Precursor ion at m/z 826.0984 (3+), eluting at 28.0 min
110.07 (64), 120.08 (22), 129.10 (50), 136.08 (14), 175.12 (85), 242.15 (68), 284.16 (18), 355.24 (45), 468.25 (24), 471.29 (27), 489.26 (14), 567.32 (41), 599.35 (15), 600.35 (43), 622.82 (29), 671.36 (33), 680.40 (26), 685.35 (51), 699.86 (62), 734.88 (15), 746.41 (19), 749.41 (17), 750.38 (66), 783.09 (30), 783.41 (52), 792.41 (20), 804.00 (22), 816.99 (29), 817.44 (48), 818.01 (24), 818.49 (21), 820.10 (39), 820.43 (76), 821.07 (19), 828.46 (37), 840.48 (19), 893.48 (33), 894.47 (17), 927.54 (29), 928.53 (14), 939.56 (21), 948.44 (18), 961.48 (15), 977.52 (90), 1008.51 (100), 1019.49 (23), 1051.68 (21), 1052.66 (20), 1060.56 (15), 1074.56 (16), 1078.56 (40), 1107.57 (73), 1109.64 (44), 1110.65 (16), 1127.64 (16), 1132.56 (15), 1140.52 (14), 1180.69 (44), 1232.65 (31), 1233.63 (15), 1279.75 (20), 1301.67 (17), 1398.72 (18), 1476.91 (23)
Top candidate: EHRVNIIDTPGHVDFTIEVER (almost certain)
Molecular formula: C108H170N32O35 | Share of listed intensity explained: 47% | Backbone bonds with an ion: 10 of 20 | Organism: Nitratidesulfovibrio vulgaris
Fragment assignments:
175.12  y1
746.41  y6
893.48  y7
1008.51  y8
1107.57  y9
622.82  y10^2+
1301.67  y11
1398.72  y12
699.86  y12^2+
750.38  y13^2+
749.41  b6
977.52  b8
489.26  b8^2+
1078.56  b9
1232.65  b11
685.35  b12^2+
734.88  b13^2+
792.41  b14^2+
1060.56  b9-H2O
820.10  precursor-H2O^3+
820.43  precursor-NH3^3+
110.07  imm. H
120.08  imm. F

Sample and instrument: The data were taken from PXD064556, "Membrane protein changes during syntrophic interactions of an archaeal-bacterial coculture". Species in the dataset: Nitratidesulfovibrio vulgaris str. Hildenborough and Methanococcus maripaludis S2. Conditions of this sample: material: whole cells; medium: CCMA medium, anaerobic, 37 °C; time: stationary phase. The enzyme used for digestion was trypsin. Fragment spectra were generated by HCD and measured on Orbitrap Exploris 480.